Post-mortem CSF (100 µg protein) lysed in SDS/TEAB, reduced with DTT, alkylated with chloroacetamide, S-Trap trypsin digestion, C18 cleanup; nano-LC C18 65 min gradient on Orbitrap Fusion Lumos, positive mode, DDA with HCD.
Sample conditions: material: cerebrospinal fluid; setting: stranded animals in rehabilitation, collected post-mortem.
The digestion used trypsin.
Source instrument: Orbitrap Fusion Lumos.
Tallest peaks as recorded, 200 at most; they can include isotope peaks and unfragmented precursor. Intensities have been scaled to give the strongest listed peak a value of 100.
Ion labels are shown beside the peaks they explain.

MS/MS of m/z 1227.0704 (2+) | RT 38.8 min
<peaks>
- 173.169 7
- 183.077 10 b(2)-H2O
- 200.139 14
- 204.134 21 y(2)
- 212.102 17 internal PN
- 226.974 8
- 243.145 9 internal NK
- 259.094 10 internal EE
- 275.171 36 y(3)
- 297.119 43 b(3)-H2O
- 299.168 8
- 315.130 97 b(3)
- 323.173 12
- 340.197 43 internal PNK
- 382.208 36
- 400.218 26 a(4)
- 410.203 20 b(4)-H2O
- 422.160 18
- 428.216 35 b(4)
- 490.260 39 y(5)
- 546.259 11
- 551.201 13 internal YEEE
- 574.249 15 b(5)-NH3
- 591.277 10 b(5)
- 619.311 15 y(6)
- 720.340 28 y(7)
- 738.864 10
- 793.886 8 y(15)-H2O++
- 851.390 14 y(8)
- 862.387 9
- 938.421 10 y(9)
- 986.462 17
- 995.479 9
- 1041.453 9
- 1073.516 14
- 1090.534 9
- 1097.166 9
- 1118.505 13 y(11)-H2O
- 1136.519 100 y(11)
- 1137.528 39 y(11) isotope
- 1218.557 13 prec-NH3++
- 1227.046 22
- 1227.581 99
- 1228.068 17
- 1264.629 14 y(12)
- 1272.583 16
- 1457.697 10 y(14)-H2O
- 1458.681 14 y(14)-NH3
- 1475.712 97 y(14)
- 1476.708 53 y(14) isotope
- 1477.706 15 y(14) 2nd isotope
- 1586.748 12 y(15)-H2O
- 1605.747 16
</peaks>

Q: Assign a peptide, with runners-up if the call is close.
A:
1. EANIYEEEPNKPTSMTESQAGK 0.99

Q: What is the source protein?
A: Secretogranin-3 (SCG3, A0A6J2AZ47), residues 217 to 238.

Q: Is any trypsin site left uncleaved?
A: No site was missed.